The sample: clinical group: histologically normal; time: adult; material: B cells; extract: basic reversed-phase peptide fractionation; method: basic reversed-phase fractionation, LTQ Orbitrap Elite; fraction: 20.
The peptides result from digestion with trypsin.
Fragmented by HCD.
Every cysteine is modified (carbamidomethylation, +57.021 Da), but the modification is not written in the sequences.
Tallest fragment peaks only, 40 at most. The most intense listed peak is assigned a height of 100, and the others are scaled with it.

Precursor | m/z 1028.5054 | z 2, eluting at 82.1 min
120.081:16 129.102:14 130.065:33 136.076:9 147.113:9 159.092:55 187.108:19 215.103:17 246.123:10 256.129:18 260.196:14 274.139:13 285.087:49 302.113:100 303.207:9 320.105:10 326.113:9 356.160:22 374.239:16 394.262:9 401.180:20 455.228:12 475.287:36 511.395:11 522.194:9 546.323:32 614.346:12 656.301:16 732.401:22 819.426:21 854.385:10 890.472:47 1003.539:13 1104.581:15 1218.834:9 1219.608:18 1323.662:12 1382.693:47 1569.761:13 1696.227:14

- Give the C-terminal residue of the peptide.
  Lysine, symbol K.

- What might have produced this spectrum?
  WDVSSVYDTIASWATNLK (almost certain)

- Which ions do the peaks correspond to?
  129.102 = y1-H2O, 136.076 = imm(Y), 147.113 = y1, 159.092 = imm(W), 187.108 = int VS, 215.103 = int DV, 256.129 = int VSS-H2O, 260.196 = y2, 274.139 = int VSS, 302.113 = b2, 374.239 = y3, 401.180 = b3, 475.287 = y4, 546.323 = y5, 656.301 = b6-H2O, 732.401 = y6, 819.426 = y7, 890.472 = y8, 1382.693 = y12

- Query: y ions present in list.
  y1, y2, y3, y4, y5, y6, y7, y8 and y12.

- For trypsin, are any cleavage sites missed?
  No missed sites.

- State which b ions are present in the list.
  b2 and b3.